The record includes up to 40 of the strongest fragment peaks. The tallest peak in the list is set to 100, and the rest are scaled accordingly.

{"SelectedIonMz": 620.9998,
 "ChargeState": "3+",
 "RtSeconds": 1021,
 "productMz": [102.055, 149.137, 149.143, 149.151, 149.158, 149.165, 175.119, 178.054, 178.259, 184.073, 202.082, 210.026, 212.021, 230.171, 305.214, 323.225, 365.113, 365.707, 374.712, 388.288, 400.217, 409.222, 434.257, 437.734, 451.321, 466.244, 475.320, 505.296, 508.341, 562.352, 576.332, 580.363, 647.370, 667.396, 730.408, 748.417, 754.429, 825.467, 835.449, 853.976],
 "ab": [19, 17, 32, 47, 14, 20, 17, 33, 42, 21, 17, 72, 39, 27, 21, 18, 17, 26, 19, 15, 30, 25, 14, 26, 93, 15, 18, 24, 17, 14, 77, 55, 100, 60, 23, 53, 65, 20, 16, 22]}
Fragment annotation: {"451.321": "y1+ +K[TMTpro]", "580.363": "y2+ +E", "667.396": "y3+ +S", "754.429": "y4+ +S", "825.467": "y5+ +A", "434.257": "b1+ +[TMTpro]-E", "505.296": "b2+ +A", "576.332": "b3+ +A", "647.370": "b4+ +A", "748.417": "b5+ +T", "835.449": "b6+ +S", "562.352": "y2-H2O+", "730.408": "b5-H2O+", "184.073": "int SGG-H2O", "202.082": "int SGG", "102.055": "imm. E", "305.214": "whole tag"}
Sequences that fit:
1. [TMTpro]-EAAATSGGSASSEK[TMTpro] 0.99
Formula: C64[13C]14H131N17[15N]4O30; Matched intensity: 53%; Bond coverage: 11 of 13; Observed mass: 1859.978 Da; Residues whose order the peaks leave open: G7-S9

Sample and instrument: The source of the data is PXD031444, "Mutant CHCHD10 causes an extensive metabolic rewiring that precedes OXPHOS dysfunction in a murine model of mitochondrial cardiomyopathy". In terms of species, the sample is from Mus musculus. Conditions of this sample: material: heart. Cleavage enzyme: trypsin. Instrument = Orbitrap Fusion Lumos; fragmentation = HCD.